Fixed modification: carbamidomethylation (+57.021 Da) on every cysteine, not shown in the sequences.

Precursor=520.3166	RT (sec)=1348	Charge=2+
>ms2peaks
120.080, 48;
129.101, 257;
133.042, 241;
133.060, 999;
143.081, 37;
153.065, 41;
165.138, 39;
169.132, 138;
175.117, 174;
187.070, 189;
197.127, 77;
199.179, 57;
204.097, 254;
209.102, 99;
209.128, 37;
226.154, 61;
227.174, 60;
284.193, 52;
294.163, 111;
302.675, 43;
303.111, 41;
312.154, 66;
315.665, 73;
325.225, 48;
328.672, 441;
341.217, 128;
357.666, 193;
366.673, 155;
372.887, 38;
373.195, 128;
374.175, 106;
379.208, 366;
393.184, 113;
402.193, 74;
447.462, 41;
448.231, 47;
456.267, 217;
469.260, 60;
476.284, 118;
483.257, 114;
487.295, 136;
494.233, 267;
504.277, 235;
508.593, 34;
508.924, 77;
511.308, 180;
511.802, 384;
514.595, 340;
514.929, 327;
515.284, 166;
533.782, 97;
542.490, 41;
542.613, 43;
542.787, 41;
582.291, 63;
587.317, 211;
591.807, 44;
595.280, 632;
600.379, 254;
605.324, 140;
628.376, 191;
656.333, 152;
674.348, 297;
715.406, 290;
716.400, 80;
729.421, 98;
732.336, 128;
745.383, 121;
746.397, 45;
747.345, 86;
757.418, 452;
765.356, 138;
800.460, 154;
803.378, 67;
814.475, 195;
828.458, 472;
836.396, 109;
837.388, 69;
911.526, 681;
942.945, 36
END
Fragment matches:
| m/z | ion |
|---|---|
| 911.53 | y8 |
| 511.80 | p-NH3 2+ |
| 715.41 | y6 |
| 600.38 | y5 |
| 456.27 | y8 2+ |
| 814.48 | y7 |
| 511.31 | p-H2O 2+ |
| 175.12 | y1 |
| 487.30 | y4 |
| 312.15 | int. PVD |
| 226.15 | b2 |
| 325.23 | b3 |
| 209.13 | b2-NH3 |
Assignment: KPVDLAIQR
Match confidence: high
Precursor error: +0.1 ppm
Intensity explained: 21%
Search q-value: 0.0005
Protein match: Cell division cycle protein 73 (cdc-73, Q9N5U5)
Location: 393-401
Taxon: Caenorhabditis elegans
Residues the ladder does not order: A6-Q8

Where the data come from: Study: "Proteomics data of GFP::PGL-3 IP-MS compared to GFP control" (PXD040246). Sample from Caenorhabditis elegans. Proteolysis was carried out with trypsin. Fragmentation: HCD; instrument: Orbitrap Exploris 480.